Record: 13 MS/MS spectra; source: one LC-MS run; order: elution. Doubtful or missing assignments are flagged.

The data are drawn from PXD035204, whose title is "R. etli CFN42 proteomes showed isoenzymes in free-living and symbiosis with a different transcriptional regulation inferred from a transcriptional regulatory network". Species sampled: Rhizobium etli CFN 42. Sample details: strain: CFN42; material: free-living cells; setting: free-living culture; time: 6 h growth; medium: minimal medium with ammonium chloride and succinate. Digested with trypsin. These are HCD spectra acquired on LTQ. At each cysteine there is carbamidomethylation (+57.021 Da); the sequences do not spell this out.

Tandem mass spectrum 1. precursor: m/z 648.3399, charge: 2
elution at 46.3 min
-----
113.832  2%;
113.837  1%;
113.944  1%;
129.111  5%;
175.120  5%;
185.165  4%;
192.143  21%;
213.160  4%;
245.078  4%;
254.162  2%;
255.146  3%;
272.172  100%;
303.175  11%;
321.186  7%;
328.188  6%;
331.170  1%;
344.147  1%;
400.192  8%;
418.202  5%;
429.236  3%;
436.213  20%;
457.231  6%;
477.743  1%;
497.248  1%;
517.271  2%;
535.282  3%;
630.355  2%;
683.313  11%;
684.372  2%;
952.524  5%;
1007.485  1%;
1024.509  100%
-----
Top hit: ILDGERPQDPR
Certainty: favoured
Alternative assignments: -
Neutral mass: 1294.665 Da
Ion assignments: 175.120 -> y1+; 272.172 -> y2+; 477.743 -> y8++; 684.372 -> b6+; 1024.509 -> b9+; 254.162 -> y2-H2O+; 255.146 -> y2-NH3+; 497.248 -> y4-H2O+; 1007.485 -> b9-NH3+

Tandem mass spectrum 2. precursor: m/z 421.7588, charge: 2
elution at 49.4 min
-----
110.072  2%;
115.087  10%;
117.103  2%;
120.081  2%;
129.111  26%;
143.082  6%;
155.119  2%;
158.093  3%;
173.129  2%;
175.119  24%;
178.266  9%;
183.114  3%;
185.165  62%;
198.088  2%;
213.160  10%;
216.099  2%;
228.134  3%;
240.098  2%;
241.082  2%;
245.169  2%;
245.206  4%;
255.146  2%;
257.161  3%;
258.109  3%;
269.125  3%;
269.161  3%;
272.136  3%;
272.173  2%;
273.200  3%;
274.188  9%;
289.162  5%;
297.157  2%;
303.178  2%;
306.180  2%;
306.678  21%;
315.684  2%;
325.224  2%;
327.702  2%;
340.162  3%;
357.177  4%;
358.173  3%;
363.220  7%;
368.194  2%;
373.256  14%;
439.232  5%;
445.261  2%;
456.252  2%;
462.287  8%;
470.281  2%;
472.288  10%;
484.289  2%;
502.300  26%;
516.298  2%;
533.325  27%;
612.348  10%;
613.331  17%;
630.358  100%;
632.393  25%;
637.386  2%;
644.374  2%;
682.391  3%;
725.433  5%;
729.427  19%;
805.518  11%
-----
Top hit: LVQEVVR
Certainty: secure
Alternative assignments: -
Calculated mass: 841.5022 Da; Precursor mass error: +1.1 ppm; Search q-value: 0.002; Neutral mass: 841.503 Da
Ion assignments: 175.119 -> y1+; 274.188 -> y2+; 373.256 -> y3+; 502.300 -> y4+; 630.358 -> y5+; 315.684 -> y5++; 729.427 -> y6+; 213.160 -> b2+; 158.093 -> y1-NH3+; 257.161 -> y2-NH3+; 484.289 -> y4-H2O+; 612.348 -> y5-H2O+; 613.331 -> y5-NH3+; 306.678 -> y5-H2O++; 185.165 -> a2+; 228.134 -> int. VQ; 240.098 -> int. QE-H2O; 258.109 -> int. QE; 357.177 -> int. VQE

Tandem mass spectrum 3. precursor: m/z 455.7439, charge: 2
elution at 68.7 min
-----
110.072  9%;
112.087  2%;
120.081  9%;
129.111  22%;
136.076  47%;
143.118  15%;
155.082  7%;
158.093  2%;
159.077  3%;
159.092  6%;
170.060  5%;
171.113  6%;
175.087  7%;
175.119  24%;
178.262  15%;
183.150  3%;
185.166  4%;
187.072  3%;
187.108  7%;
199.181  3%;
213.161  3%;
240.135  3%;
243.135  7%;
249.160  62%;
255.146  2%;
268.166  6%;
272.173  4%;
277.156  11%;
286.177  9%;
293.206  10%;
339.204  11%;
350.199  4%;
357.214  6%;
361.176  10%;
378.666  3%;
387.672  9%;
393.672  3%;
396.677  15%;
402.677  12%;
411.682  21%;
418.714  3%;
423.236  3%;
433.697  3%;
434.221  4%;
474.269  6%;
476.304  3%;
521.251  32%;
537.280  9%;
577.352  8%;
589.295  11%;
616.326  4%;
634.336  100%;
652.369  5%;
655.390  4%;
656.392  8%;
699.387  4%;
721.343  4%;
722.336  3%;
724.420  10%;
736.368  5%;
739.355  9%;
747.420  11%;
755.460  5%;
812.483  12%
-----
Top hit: YIISCVR
Certainty: probable
Alternative assignments: -
Calculated mass: 909.4742 Da; Precursor mass error: -1.1 ppm; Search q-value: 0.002; Neutral mass: 909.473 Da
Ion assignments: 175.119 -> y1+; 434.221 -> y3+; 521.251 -> y4+; 634.336 -> y5+; 747.420 -> y6+; 277.156 -> b2+; 736.368 -> b6+; 158.093 -> y1-NH3+; 616.326 -> y5-H2O+; 249.160 -> a2+; 112.087 -> R-NH3 immonium; 136.076 -> Y immonium

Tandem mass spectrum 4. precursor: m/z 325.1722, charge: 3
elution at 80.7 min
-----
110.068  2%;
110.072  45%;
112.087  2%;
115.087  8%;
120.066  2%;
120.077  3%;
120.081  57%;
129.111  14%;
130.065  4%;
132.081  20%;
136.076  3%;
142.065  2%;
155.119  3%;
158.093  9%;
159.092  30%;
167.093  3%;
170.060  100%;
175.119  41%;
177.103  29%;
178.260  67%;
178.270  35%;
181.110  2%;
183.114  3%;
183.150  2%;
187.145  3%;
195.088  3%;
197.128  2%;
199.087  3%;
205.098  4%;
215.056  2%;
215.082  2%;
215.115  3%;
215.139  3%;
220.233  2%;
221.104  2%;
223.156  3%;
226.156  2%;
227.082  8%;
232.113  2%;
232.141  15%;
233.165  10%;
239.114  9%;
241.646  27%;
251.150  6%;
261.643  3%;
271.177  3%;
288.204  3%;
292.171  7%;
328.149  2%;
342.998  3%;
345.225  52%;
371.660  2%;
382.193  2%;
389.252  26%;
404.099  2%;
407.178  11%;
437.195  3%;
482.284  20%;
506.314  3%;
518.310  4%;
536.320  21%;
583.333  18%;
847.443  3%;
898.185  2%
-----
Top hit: WGFTHLGR
Certainty: probable
Alternative assignments: -
Calculated mass: 972.4930 Da; Precursor mass error: +1.8 ppm; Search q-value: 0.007; Neutral mass: 972.495 Da
Ion assignments: 175.119 -> y1+; 232.141 -> y2+; 345.225 -> y3+; 482.284 -> y4+; 241.646 -> y4++; 583.333 -> y5+; 292.171 -> y5++; 158.093 -> y1-NH3+; 215.115 -> y2-NH3+; 177.103 -> int. GF-CO; 205.098 -> int. GF; 221.104 -> int. TH-H2O; 223.156 -> int. HL-CO; 239.114 -> int. TH; 251.150 -> int. HL; 110.072 -> H immonium; 112.087 -> R-NH3 immonium; 120.081 -> F immonium; 159.092 -> W immonium

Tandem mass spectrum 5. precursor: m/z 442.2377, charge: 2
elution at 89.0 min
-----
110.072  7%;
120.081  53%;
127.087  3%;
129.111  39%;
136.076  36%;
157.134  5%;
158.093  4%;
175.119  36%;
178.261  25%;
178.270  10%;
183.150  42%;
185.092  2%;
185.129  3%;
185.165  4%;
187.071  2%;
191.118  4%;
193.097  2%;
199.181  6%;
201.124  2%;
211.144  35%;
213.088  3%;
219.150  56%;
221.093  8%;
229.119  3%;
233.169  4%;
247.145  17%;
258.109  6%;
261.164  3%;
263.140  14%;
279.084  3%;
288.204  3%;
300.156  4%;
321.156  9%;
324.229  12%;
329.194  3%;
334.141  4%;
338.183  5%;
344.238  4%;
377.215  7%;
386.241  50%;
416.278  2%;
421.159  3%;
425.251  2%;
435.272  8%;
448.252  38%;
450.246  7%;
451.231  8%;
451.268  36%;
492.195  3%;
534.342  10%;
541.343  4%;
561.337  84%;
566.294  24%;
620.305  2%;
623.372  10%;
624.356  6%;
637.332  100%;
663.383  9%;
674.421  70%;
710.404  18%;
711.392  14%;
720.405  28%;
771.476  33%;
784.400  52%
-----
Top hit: VFADLYR
Certainty: probable
Alternative assignments: -
Calculated mass: 882.4600 Da; Precursor mass error: +1.0 ppm; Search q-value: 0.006; Neutral mass: 882.461 Da
Ion assignments: 175.119 -> y1+; 338.183 -> y2+; 451.268 -> y3+; 566.294 -> y4+; 637.332 -> y5+; 784.400 -> y6+; 247.145 -> b2+; 158.093 -> y1-NH3+; 321.156 -> y2-NH3+; 620.305 -> y5-NH3+; 219.150 -> a2+; 300.156 -> int. ADL; 334.141 -> int. FAD; 120.081 -> F immonium; 136.076 -> Y immonium

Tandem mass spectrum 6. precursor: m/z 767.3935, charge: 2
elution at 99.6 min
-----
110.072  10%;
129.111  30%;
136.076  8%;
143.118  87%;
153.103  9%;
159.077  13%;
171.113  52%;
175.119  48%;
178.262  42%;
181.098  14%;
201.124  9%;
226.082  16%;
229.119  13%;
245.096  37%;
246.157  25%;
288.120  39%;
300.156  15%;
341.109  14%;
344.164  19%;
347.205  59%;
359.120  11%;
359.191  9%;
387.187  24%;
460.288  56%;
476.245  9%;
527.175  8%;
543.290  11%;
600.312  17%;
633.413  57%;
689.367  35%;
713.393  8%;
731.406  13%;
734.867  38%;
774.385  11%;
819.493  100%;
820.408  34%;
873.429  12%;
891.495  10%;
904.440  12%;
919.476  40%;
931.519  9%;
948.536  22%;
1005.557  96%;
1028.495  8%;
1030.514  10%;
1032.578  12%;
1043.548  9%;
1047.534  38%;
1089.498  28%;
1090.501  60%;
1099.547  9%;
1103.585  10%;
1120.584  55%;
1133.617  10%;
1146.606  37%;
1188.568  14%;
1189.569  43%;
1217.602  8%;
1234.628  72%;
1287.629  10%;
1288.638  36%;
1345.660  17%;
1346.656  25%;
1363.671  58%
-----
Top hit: unidentified
Neutral mass: 1532.772 Da

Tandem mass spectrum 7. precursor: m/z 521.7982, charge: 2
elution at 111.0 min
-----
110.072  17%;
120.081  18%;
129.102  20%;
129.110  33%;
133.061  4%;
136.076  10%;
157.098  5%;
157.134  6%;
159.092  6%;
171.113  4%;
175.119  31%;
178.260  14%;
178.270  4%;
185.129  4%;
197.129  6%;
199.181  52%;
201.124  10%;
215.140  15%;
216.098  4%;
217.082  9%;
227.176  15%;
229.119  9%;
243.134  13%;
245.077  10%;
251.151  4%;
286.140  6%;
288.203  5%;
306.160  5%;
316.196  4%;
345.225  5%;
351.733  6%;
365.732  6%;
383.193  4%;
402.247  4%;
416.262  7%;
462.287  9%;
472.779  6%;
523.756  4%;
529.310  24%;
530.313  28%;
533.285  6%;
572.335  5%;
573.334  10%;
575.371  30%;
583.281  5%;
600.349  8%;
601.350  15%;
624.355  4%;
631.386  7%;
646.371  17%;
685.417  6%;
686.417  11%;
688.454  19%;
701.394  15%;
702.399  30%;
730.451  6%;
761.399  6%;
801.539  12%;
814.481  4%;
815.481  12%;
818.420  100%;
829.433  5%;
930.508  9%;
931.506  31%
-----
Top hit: LDITAPLSGR
Certainty: probable
Alternative assignments: -
Calculated mass: 1041.5819 Da; Precursor mass error: -0.0 ppm; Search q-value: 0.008; Neutral mass: 1041.582 Da
Ion assignments: 175.119 -> y1+; 529.310 -> y5+; 600.349 -> y6+; 701.394 -> y7+; 814.481 -> y8+; 229.119 -> b2+; 201.124 -> a2+

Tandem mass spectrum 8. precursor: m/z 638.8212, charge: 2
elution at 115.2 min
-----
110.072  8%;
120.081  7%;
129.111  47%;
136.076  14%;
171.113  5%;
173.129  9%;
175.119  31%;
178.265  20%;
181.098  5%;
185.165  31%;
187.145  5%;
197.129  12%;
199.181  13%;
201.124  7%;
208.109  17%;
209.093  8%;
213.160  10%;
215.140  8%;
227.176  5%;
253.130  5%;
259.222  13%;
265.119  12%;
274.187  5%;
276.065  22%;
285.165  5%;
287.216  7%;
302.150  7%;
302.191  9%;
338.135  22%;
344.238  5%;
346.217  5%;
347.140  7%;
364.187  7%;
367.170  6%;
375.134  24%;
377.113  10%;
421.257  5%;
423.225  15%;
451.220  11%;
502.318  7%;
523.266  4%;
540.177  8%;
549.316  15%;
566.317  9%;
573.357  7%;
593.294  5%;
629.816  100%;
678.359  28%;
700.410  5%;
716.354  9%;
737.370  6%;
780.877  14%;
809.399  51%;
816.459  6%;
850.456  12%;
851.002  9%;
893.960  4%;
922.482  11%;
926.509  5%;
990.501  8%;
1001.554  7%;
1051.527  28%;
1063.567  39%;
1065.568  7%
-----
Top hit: QPEIMEQFVR
Certainty: secure
Alternative assignments: -
Calculated mass: 1275.6282 Da; Precursor mass error: -0.2 ppm; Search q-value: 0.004; Neutral mass: 1275.628 Da
Ion assignments: 175.119 -> y1+; 274.187 -> y2+; 421.257 -> y3+; 549.316 -> y4+; 678.359 -> y5+; 809.399 -> y6+; 922.482 -> y7+; 1051.527 -> y8+; 208.109 -> b2-H2O+; 209.093 -> b2-NH3+; 338.135 -> b3-NH3+; 451.220 -> b4-NH3+; 629.816 -> prec-H2O++; 120.081 -> F immonium

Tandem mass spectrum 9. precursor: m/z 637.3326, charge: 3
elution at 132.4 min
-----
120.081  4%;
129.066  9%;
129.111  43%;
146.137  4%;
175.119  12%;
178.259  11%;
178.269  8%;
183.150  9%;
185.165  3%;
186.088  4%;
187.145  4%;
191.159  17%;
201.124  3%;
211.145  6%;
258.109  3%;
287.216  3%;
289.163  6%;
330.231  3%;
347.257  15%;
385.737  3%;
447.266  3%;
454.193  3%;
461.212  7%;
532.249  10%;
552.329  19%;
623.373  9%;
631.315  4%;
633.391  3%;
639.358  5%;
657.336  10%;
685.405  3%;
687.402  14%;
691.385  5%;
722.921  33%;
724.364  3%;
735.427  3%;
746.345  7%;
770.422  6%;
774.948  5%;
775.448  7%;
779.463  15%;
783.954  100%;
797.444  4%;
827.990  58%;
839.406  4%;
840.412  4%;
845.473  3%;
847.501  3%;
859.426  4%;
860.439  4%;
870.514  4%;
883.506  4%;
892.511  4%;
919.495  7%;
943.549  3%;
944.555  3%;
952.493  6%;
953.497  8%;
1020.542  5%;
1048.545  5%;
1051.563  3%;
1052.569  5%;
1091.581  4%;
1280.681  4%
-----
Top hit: TIMLHGGEIVLDVAGDNR
Certainty: probable
Alternative assignments: -
Calculated mass: 1908.9727 Da; Precursor mass error: +1.7 ppm; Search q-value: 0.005; Neutral mass: 1908.976 Da
Ion assignments: 175.119 -> y1+; 289.163 -> y2+; 461.212 -> y4+; 532.249 -> y5+; 631.315 -> y6+; 746.345 -> y7+; 859.426 -> y8+; 839.406 -> b8+; 952.493 -> b9+; 1051.563 -> b10+; 187.145 -> a2+

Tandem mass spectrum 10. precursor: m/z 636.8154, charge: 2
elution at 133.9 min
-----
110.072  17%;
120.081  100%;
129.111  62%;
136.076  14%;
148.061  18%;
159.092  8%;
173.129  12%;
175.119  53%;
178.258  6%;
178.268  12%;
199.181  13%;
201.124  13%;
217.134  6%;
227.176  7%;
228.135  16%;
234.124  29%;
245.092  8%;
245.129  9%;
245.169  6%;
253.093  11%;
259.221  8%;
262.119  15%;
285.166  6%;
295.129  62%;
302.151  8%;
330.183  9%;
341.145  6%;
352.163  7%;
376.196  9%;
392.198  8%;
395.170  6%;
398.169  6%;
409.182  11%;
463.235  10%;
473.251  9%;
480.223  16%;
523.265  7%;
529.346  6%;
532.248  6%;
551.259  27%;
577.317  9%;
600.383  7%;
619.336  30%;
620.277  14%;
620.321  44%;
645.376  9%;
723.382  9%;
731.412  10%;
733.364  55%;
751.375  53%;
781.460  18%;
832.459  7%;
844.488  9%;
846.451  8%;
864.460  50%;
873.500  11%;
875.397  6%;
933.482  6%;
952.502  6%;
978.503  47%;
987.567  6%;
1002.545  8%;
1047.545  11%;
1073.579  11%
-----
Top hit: GVHDAASLLNFE
Certainty: probable
Alternative assignments: -
Calculated mass: 1271.6146 Da; Precursor mass error: +1.3 ppm; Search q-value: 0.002; Neutral mass: 1271.616 Da
Ion assignments: 148.061 -> y1+; 295.129 -> y2+; 409.182 -> b4+; 480.223 -> b5+; 551.259 -> b6+; 751.375 -> b8+; 864.460 -> b9+; 978.503 -> b10+; 620.277 -> b7-H2O+; 733.364 -> b8-H2O+; 846.451 -> b9-H2O+; 523.265 -> a6+; 723.382 -> a8+; 173.129 -> int. SL-CO; 199.181 -> int. LL-CO; 201.124 -> int. SL; 227.176 -> int. LL; 228.135 -> int. LN; 234.124 -> int. NF-CO; 253.093 -> int. HD; 262.119 -> int. NF; 352.163 -> int. VHD; 395.170 -> int. HDAA; 110.072 -> H immonium; 120.081 -> F immonium

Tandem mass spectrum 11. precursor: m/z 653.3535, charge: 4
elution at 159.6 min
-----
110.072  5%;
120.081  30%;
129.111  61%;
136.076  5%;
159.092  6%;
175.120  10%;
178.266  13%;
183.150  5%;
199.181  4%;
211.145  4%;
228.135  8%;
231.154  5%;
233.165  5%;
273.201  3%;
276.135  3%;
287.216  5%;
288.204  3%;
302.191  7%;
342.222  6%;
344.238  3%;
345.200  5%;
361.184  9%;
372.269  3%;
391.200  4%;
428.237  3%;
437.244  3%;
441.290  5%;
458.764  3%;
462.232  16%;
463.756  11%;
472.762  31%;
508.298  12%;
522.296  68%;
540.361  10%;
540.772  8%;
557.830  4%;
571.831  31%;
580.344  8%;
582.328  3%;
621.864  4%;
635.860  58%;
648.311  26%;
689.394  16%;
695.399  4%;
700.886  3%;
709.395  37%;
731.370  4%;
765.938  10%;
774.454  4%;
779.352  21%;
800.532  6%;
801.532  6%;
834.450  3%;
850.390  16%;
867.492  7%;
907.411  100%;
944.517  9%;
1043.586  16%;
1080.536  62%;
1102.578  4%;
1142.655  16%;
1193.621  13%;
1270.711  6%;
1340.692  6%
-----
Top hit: none found
Neutral mass: 2609.385 Da

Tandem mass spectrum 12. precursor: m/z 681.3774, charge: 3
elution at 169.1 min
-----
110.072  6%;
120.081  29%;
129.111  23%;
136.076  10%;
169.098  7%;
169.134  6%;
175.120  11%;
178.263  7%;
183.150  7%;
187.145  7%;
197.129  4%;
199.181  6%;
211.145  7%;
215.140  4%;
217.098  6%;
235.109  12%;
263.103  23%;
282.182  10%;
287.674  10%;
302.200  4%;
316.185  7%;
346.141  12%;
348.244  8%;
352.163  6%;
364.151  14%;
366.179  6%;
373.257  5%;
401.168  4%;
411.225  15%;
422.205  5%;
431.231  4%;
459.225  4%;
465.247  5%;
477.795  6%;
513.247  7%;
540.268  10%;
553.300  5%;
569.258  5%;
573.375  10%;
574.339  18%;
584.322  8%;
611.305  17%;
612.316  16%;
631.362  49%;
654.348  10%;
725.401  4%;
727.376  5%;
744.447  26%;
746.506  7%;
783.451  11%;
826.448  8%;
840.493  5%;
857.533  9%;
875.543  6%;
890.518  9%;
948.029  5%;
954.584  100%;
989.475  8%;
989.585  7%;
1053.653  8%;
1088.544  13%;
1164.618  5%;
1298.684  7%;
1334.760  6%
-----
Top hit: unidentified
Neutral mass: 2041.110 Da

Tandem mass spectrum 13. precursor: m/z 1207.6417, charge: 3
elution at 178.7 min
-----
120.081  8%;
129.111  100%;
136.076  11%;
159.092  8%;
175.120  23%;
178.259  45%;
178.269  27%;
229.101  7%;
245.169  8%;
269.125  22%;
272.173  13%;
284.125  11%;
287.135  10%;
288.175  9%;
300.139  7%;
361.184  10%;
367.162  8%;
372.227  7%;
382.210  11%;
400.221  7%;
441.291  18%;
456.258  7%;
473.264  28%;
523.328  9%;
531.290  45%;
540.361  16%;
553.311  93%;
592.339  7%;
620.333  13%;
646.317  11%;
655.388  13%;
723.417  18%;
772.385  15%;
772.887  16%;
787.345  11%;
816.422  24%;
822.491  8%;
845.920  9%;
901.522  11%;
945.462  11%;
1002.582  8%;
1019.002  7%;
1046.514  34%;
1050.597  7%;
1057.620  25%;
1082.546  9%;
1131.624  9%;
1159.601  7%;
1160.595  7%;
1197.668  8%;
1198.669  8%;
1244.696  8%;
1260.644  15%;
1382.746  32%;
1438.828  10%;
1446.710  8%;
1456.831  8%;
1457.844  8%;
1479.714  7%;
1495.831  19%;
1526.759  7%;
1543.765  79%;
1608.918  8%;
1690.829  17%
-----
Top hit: not identified
Neutral mass: 3619.903 Da